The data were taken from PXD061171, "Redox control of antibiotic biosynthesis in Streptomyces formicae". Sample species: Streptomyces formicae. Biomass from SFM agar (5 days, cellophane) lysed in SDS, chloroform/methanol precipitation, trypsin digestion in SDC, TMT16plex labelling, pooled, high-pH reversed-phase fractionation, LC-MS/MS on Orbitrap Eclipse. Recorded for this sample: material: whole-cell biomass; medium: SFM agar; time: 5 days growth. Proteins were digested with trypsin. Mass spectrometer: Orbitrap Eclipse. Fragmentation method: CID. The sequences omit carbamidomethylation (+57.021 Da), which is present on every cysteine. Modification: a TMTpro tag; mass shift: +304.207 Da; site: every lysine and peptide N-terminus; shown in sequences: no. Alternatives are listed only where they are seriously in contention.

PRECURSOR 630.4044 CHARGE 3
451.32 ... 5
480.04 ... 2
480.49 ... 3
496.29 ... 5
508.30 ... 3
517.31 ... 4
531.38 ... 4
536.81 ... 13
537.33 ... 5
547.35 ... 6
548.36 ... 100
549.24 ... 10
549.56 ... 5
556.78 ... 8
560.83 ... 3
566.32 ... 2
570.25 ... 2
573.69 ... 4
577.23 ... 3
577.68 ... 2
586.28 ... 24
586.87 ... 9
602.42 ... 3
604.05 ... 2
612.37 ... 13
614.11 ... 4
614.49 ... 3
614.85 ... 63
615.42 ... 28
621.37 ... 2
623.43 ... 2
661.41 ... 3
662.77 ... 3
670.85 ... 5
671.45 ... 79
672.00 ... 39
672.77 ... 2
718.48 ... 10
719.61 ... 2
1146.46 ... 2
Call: VAELLELVGLPK - 80% / LGRM[+15.9949]LKNK picked at isotope +1 - 5%
More than one peptide fits the precursor and some of the fragments.
Measured neutral mass: 1888.191 Da
Peak annotations (first sequence): y1 (451.32), y2 (548.36), y4 (718.48), y8 2+ (586.87)